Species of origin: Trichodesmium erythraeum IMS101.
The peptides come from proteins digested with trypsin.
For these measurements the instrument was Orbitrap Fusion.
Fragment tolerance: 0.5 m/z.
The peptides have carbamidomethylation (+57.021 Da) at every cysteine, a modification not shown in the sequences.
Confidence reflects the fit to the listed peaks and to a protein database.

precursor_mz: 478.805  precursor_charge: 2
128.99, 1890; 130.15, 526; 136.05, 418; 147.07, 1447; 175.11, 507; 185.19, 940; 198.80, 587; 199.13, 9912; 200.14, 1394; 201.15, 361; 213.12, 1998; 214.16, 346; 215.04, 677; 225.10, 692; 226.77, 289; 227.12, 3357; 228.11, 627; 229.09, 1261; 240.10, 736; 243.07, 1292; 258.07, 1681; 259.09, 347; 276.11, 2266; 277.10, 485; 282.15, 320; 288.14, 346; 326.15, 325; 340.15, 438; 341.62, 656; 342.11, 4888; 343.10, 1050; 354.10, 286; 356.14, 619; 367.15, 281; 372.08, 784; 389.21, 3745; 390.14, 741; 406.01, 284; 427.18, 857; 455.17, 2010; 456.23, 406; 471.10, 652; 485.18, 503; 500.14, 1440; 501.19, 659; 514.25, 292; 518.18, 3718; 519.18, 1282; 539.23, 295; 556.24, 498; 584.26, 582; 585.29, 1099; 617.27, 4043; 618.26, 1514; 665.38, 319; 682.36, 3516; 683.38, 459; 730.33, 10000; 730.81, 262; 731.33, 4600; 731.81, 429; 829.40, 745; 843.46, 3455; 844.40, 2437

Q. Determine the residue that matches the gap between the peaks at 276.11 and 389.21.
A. The two peaks differ by 113.10; this matches leucine or isoleucine (L/I), residue mass 113.08.

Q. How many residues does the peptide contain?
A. A total of 8 residues.

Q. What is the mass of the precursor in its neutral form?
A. Subtract 1.00728 from the m/z and multiply the result by 2: 955.595 Da.

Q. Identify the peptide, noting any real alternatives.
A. ILLVELEK
Est. probability: 0.99

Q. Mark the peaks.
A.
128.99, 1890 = y1-H2O; 130.15, 526 = ?; 136.05, 418 = ?; 147.07, 1447 = y1; 175.11, 507 = ?; 185.19, 940 = ?; 198.80, 587 = ?; 199.13, 9912 = a2; 200.14, 1394 = ?; 201.15, 361 = ?; 213.12, 1998 = ?; 214.16, 346 = ?; 215.04, 677 = ?; 225.10, 692 = ?; 226.77, 289 = ?; 227.12, 3357 = b2; 228.11, 627 = ?; 229.09, 1261 = ?; 240.10, 736 = ?; 243.07, 1292 = ?; 258.07, 1681 = y2-H2O; 259.09, 347 = ?; 276.11, 2266 = y2; 277.10, 485 = ?; 282.15, 320 = ?; 288.14, 346 = ?; 326.15, 325 = ?; 340.15, 438 = b3; 341.62, 656 = ?; 342.11, 4888 = ?; 343.10, 1050 = ?; 354.10, 286 = ?; 356.14, 619 = ?; 367.15, 281 = ?; 372.08, 784 = y3-NH3; 389.21, 3745 = y3; 390.14, 741 = y3 iso1; 406.01, 284 = ?; 427.18, 857 = ?; 455.17, 2010 = ?; 456.23, 406 = ?; 471.10, 652 = ?; 485.18, 503 = ?; 500.14, 1440 = y4-H2O; 501.19, 659 = ?; 514.25, 292 = ?; 518.18, 3718 = y4; 519.18, 1282 = y4 iso1; 539.23, 295 = ?; 556.24, 498 = ?; 584.26, 582 = ?; 585.29, 1099 = ?; 617.27, 4043 = y5; 618.26, 1514 = y5 iso1; 665.38, 319 = ?; 682.36, 3516 = ?; 683.38, 459 = ?; 730.33, 10000 = y6; 730.81, 262 = ?; 731.33, 4600 = ?; 731.81, 429 = ?; 829.40, 745 = ?; 843.46, 3455 = y7; 844.40, 2437 = ?

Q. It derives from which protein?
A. Chromosome segregation ATPase-like protein (Tery_1497, Q115P0), residues 289 to 296.

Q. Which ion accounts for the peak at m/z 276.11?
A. The peak at m/z 276.11 belongs to y2, i.e. the last 2 residues (EK), charge 1+.

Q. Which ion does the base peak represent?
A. The m/z 730.33 peak is y6, meaning the last 6 residues (LVELEK), charge 1+.